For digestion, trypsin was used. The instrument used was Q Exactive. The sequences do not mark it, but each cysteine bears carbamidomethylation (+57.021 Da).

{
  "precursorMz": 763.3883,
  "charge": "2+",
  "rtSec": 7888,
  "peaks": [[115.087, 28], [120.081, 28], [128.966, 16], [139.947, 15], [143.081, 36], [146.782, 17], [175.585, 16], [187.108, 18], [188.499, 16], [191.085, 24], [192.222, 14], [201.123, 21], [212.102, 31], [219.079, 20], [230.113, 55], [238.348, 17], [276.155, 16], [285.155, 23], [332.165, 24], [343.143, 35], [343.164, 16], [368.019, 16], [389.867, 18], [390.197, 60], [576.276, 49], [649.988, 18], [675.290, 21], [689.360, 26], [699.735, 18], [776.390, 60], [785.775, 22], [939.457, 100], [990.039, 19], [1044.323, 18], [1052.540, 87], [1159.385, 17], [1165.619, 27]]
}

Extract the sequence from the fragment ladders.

The 2+ precursor ion, m/z 763.3883, has neutral mass 1524.762 Da.

Here is the y series, read from the C-terminus and starting from water plus a proton (19.018):
y2 276.155: +257.137 = a gap, perhaps E + K, or R + T
y3 390.197: +114.042 = N
y4 576.276: +186.079 = W
y5 689.360: +113.084 = L/I
y6 776.390: +87.030 = S
y7 939.457: +163.067 = Y
y8 1052.540: +113.083 = L/I
y9 1165.619: +113.079 = L/I
Step from the last y ion to MH+: 360.15 = a gap, left open

From a start of one proton (1.007), the b ions read from the N-terminal end:
b2 143.081: +142.074 = a mass that would fit A + A
b3 230.113: +87.032 = S

Across the two ladders, b 230.113 to the complement of y 1165.619: 131.04 = M

What the steps support is <gap 142.074>SMLLYSLWN<gap 257.137>; they leave the rest open. I and L are not distinguished.

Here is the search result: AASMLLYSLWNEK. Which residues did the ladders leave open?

142.074 Da is AA, whose residues add up to 142.074.
257.137 Da is EK, whose residues add up to 257.138.
Its calculated mass is 1524.765 Da, and the precursor gives 1524.762.

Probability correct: 0.99
Fragment annotation:
y7	939.457
y8	1052.540
y6	776.390
y3	390.197
b3	230.113
y4	576.276
b2	143.081
b4-H2O	343.143
b3-H2O	212.102
a2	115.087
y9	1165.619
y5	689.360
internal SM-CO	191.085
internal SML	332.165
internal SL	201.123
internal SM	219.079
y2	276.155